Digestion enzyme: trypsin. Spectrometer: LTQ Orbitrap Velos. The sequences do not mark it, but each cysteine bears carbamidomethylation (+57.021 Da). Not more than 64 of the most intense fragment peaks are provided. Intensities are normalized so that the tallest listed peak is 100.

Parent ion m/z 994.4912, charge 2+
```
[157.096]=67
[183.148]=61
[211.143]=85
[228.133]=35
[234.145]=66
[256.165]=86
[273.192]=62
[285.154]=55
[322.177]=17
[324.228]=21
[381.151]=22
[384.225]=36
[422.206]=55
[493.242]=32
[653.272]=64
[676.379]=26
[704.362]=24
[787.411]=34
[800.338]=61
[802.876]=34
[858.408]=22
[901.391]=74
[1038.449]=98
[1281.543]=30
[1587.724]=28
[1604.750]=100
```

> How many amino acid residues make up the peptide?
A total of 18 residues.

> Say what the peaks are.
y14 1604.75, y9 1038.45, b3 256.17, internal PI 211.14, y8 901.39, b2 157.10, y2 234.15, y6 653.27, internal PI-CO 183.15, y7 800.34, internal GVQ 285.15, y4 422.21, b4 384.23, internal VQ 228.13, y14^2 802.88, y5 493.24, y11 1281.54, y14-NH3 1587.72, internal NEH 381.15, internal PIL 324.23

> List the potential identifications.
VGVQPILNEHTFCAGMSK - 99%

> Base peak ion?
m/z 1604.750 is due to y14, that is, the last 14 residues (PILNEHTFCAGMSK), charge 1+.

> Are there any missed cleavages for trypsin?
None present.

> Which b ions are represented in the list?
b2, b3 and b4.

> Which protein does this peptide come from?
Haptoglobin (HP, P00738), residues 328 to 345.